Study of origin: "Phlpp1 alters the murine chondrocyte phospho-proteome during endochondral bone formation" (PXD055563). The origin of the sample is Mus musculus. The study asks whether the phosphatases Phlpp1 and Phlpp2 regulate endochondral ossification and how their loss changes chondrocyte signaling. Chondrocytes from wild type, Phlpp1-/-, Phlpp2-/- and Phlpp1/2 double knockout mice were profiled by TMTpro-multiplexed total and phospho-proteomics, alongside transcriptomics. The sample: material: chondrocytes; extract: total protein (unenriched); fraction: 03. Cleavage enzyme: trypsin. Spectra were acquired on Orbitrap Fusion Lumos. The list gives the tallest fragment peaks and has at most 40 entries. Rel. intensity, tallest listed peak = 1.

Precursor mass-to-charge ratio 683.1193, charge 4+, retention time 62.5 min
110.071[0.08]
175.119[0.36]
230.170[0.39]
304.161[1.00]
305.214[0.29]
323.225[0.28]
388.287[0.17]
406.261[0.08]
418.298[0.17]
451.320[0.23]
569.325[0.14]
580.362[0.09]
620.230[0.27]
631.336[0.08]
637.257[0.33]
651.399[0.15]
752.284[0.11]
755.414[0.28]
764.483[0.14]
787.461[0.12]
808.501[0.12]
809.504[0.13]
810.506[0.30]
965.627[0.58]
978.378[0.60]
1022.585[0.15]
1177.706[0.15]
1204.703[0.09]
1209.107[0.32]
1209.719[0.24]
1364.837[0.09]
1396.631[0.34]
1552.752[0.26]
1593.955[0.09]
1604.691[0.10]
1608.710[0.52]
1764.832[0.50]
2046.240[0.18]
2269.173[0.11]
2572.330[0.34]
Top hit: (tmtpro)-IK(tmtpro)DPDAAK(tmtpro)PEDW(diox)DER
Estimated probability: 90%
Mods: a TMTpro tag on the N-terminus, a TMTpro tag on K2, a TMTpro tag on K8 and dioxidation on W12
Molecular formula: C101[13C]21H192N24[15N]6O39
Error: -0.3 ppm
Intensity explained: 48%
Source protein: Calreticulin (Calr, P14211)
Organism: Mus musculus
Measured neutral mass: 2728.448 Da
Peak labels: y(2) (304.161); y(7) (978.378); b(3) (965.627); y(12) (1764.832); y(1) (175.119); y(4) (637.257); cleaved tag (305.214); y(4)-NH3 (620.230); y(10) (1552.752); b(1) (418.298); b(5) (1177.706); internal PDAAK(tmtpro) (787.461); y(5) (752.284)